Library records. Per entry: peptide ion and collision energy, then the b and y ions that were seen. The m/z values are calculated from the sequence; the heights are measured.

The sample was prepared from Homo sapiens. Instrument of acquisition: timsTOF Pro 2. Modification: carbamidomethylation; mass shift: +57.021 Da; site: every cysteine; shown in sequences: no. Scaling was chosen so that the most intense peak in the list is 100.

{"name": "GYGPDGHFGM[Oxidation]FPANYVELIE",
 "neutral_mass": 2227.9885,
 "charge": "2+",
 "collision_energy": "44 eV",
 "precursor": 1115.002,
 "mz": [374.2286, 375.1663, 490.1932, 503.2711, 547.2147, 602.3396, 684.2736, 765.4029, 831.3420, 1194.6041],
 "int": [87, 54, 44, 74, 38, 23, 62, 69, 100, 59],
 "label": ["y3", "b4", "b5", "y4", "b6", "y5", "b7", "y6", "b8", "y10"]}

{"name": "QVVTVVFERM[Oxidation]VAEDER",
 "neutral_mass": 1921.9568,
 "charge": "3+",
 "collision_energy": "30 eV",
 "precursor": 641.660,
 "mz": [228.1343, 304.1616, 327.2027, 428.2504, 718.3366, 748.3641, 798.8879, 810.4085, 848.4222],
 "int": [40, 17, 15, 29, 6, 66, 54, 16, 100],
 "label": ["b2", "y2", "b3", "b4", "y6", "y12(2+)", "y13(2+)", "b14(2+)", "y14(2+)"]}

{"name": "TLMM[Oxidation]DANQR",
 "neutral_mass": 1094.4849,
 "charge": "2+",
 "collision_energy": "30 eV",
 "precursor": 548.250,
 "mz": [417.2205, 488.2576, 603.2845, 750.3199, 881.3604],
 "int": [55, 35, 100, 51, 32],
 "label": ["y3", "y4", "y5", "y6", "y7"]}

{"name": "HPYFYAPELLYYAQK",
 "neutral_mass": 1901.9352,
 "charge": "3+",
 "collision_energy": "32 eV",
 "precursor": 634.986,
 "mz": [235.1190, 275.1714, 346.2085, 398.1823, 503.2269, 509.2718, 545.2507, 559.7689, 562.8030, 598.3215, 672.3351, 679.8531, 708.3140, 779.3511, 779.3743, 785.4192, 898.5033, 1005.4465, 1027.5459, 1118.5305, 1124.5986],
 "int": [11, 25, 13, 39, 36, 52, 100, 71, 25, 64, 95, 55, 25, 80, 32, 40, 21, 25, 23, 22, 51],
 "label": ["b2", "y2", "y3", "b3", "b8(2+)", "y4", "b4", "b9(2+)", "y9(2+)", "y10(2+)", "y5", "y11(2+)", "b5", "b6", "b12(2+)", "y6", "y7", "b8", "y8", "b9", "y9"]}

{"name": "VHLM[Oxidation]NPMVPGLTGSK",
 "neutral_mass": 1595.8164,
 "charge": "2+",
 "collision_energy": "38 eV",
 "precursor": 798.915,
 "mz": [237.1346, 291.1663, 350.2187, 392.2140, 497.2541, 505.2980, 562.3195, 611.2970, 659.3723, 758.4407, 839.3903, 889.4811, 938.4587, 986.5339, 1092.5328],
 "int": [42, 45, 100, 78, 67, 34, 31, 63, 97, 16, 52, 33, 21, 73, 45],
 "label": ["b2", "y3", "b3", "y4", "b4", "y5", "y6", "b5", "y7", "y8", "b7", "y9", "b8", "y10", "b10"]}

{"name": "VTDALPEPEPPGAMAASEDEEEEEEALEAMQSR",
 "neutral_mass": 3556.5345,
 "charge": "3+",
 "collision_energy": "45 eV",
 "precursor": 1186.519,
 "mz": [387.1874, 390.2096, 500.2715, 521.2501, 592.2872, 721.3298, 726.3668, 823.4196, 834.4138, 840.3569, 905.4509, 952.4622, 1177.9835, 1303.5471],
 "int": [82, 43, 52, 40, 100, 36, 30, 30, 70, 75, 73, 18, 51, 36],
 "label": ["b4", "y3", "b5", "y4", "y5", "y6", "b7", "b8", "y7", "y14(2+)", "y8", "b9", "y21(2+)", "y24(2+)"]}

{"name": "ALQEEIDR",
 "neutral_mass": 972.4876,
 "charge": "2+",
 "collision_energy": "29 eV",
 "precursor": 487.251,
 "mz": [290.1459, 313.1870, 403.2299, 442.2296, 532.2725, 571.2722, 661.3151, 789.3737],
 "int": [41, 10, 25, 12, 79, 26, 55, 100],
 "label": ["y2", "b3", "y3", "b4", "y4", "b5", "y5", "y6"]}

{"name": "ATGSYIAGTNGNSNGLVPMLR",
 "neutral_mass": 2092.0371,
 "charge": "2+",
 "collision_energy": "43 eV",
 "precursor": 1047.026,
 "mz": [419.2435, 480.2089, 516.2963, 593.2930, 615.3647, 664.3301, 785.4702, 1157.6095],
 "int": [23, 80, 100, 10, 24, 35, 10, 40],
 "label": ["y3", "b5", "y4", "b6", "y5", "b7", "y7", "y11"]}

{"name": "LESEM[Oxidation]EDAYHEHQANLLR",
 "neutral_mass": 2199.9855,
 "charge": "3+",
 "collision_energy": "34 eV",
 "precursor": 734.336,
 "mz": [243.1339, 330.1660, 426.2459, 459.2086, 490.7672, 515.3300, 559.2967, 586.3671, 606.2440, 640.8284, 676.3469, 714.4257, 733.8604, 735.2866, 798.3817, 850.3135, 851.4846, 871.8994, 936.4207, 957.4022, 979.9367, 980.5272, 1044.4580, 1280.6494],
 "int": [68, 30, 54, 23, 45, 36, 65, 37, 29, 58, 49, 29, 100, 11, 64, 11, 27, 51, 50, 53, 84, 26, 36, 45],
 "label": ["b2", "b3", "y7(2+)", "b4", "y8(2+)", "y4", "y9(2+)", "y5", "b5", "y10(2+)", "y11(2+)", "y6", "y12(2+)", "b6", "y13(2+)", "b7", "y7", "y14(2+)", "y15(2+)", "b16(2+)", "y16(2+)", "y8", "y17(2+)", "y10"]}

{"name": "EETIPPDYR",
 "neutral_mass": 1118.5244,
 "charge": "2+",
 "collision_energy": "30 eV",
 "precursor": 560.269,
 "mz": [259.0925, 338.1823, 360.1401, 453.2092, 473.2242, 550.2620, 647.3148, 760.3988, 861.4465],
 "int": [20, 18, 18, 14, 13, 10, 100, 14, 14],
 "label": ["b2", "y2", "b3", "y3", "b4", "y4", "y5", "y6", "y7"]}